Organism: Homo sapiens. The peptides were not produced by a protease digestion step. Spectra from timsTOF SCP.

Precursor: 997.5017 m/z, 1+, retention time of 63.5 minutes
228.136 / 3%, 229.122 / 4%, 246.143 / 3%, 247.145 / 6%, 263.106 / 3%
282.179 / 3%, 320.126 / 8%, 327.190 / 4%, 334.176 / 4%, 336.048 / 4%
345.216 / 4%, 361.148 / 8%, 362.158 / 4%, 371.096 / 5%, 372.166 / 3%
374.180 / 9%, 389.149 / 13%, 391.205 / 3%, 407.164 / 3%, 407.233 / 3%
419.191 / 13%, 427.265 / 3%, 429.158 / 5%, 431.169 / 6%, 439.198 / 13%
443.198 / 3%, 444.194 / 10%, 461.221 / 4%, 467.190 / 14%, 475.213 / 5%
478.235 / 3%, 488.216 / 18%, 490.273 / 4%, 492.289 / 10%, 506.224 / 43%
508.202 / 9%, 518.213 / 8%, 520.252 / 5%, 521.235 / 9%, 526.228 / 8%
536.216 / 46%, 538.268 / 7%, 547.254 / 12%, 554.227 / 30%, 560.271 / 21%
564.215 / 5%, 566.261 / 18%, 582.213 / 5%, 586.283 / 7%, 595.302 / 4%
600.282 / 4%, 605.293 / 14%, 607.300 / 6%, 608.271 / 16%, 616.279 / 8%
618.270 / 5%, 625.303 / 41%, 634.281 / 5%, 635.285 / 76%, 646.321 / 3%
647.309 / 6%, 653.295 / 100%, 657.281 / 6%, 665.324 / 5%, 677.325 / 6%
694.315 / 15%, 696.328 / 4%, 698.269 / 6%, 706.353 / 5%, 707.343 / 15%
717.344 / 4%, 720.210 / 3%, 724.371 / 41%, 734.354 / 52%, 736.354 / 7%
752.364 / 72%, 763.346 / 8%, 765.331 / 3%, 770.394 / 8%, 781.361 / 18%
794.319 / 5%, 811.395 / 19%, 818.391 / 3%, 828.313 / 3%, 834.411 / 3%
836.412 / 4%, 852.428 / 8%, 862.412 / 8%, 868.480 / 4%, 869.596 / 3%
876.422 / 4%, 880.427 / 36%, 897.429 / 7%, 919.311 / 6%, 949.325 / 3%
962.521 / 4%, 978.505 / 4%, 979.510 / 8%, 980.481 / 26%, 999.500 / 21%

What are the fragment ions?
246.143 y2 +QV; 345.216 y3 +V; 492.289 y4 +F; 607.300 y5 +D; 811.395 y7 +FG; 334.176 b3 +VSF; 391.205 b4 +G; 506.224 b5 +D; 653.295 b6 +F; 752.364 b7 +V; 880.427 b8 +Q; 228.136 y2-H2O; 646.321 y6-H2O; 647.309 y6-NH3; 488.216 b5-H2O; 635.285 b6-H2O; 734.354 b7-H2O; 862.412 b8-H2O; 478.235 a5; 625.303 a6; 724.371 a7; 852.428 a8; 979.510 precursor-H2O; 980.481 precursor-NH3; 247.145 internal-FV; 263.106 internal-DF; 320.126 internal-FGD; 407.164 internal-SFGD; 419.191 internal-GDFV; 467.190 internal-FGDF

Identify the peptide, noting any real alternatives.
VSFGDFVQV (0.99)

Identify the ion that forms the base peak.
Peak at m/z 653.295, assigned b6: the first 6 residues (VSFGDF), charge 1+.

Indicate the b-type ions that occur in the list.
b3, b4, b5, b6, b7 and b8.